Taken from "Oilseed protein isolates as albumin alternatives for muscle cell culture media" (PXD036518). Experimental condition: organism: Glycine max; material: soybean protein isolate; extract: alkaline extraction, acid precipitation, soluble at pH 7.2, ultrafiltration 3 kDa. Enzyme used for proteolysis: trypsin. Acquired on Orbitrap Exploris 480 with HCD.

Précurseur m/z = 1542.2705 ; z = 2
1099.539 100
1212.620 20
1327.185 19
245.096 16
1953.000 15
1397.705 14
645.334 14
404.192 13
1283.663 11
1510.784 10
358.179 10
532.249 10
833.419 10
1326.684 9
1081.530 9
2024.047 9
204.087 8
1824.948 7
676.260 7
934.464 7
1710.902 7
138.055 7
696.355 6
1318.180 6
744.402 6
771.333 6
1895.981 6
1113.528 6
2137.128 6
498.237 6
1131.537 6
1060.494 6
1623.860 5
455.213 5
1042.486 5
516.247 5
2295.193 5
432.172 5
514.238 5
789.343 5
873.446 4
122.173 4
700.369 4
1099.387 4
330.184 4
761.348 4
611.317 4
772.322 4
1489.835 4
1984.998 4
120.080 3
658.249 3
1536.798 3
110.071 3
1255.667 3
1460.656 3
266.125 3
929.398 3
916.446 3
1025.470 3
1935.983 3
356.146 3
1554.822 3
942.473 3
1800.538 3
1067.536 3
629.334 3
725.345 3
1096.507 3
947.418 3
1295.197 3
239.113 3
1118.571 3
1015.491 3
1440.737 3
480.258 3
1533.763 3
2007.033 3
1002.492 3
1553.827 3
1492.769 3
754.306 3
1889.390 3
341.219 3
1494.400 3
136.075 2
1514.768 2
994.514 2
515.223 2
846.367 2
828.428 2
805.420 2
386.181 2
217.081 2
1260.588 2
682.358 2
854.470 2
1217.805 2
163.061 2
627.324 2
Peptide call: TNDTPM(ox)IGTLAGANSLLNALPEEVIQHTF
Confidence in the match: fair, 80%
Runners-up: TNDTP(ox)MIGTLAGANSLLNALPEEVIQHTF - speculative, 15%
The doubt is over which residue is modified.
From protein: Glycinin G1 (GY1, P04776) | Protein positions: 436-464 | Measured neutral mass: 3082.526 Da
Peak identities, assuming the first:
110.07: imm. H
120.08: imm. F
217.08: int(DT)
239.11: int(HT)
245.10: int(PM(ox))
266.13: int(QH)
341.22: int(LLN)
356.15: int(PEE)
358.18: int(PM(ox)I)
386.18: y3-H2O
404.19: y3
432.17: b4
455.21: int(PEEV)
480.26: int(IQHT)
514.24: y4-H2O
515.22: y4-NH3
516.25: int(PM(ox)IGT)
532.25: y4
627.32: y5-H2O
629.33: int(PM(ox)IGTL)
645.33: y5
658.25: b6-H2O
676.26: b6
696.36: int(PEEVIQ)
725.35: b7-CH4SO
744.40: y6
761.35: a7
771.33: b7-H2O
772.32: b7-NH3
789.34: b7
846.37: b8
873.45: y7
929.40: b9-H2O
947.42: b9
1002.49: y8
1042.49: b10-H2O
1060.49: b10
1067.54: b11-CH4SO
1081.53: y9-H2O
1099.54: y9
1113.53: b11-H2O
1131.54: b11
1212.62: y10
1283.66: y11
1318.18: y25-NH3(2+)
1326.68: y25(2+)
1327.19: y25(2+) M+1
1397.71: y12
1460.66: b15
1492.77: y13-H2O
1510.78: y13
1533.76: parent-NH3(2+)
1623.86: y14
1710.90: y15
1824.95: y16
1895.98: y17
1935.98: y18-NH3
1953.00: y18
1985.00: b20
2007.03: y19-NH3
2024.05: y19
2137.13: y20
2295.19: y22